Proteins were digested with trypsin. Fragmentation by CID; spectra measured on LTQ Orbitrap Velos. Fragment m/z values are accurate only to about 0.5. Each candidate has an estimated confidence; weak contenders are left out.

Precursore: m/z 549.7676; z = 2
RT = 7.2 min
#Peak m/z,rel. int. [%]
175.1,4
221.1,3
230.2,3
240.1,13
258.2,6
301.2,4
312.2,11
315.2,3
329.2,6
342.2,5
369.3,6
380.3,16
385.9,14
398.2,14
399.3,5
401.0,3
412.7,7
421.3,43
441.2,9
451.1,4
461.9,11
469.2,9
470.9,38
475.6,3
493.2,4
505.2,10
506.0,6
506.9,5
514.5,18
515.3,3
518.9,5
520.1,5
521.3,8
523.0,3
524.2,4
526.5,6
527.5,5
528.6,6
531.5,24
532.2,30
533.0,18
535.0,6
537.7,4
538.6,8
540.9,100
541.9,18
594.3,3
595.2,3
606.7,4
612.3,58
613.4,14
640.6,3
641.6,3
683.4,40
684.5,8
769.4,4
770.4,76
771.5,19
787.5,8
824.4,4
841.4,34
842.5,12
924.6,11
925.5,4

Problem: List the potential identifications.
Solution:
1. ASVASAGNEHR (99%)

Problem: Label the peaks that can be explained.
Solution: 175.1: y1, 230.2: a3, 240.1: b3-H2O, 258.2: b3, 301.2: a4, 312.2: y2, 329.2: b4, 342.2: y6++, 385.9: y7++, 398.2: b5-H2O, 399.3: b5-H2O 13C, 421.3: y8++, 441.2: y3, 461.9: y9-H2O++, 469.2: b6-H2O, 470.9: y9++, 514.5: y10++, 540.9: p-H2O++, 594.3: y5-H2O, 595.2: y5-NH3, 612.3: y5, 613.4: y5 13C, 683.4: y6, 684.5: y6 13C, 769.4: b9-H2O, 770.4: y7, 771.5: y7 13C, 787.5: b9, 824.4: y8-NH3, 841.4: y8, 842.5: y8 13C, 924.6: b10, 925.5: b10 13C

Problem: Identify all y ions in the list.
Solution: y1, y2, y3, y5, y6, y7, y8, y9 and y10.

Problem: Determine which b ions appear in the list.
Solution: b3, b4, b9 and b10.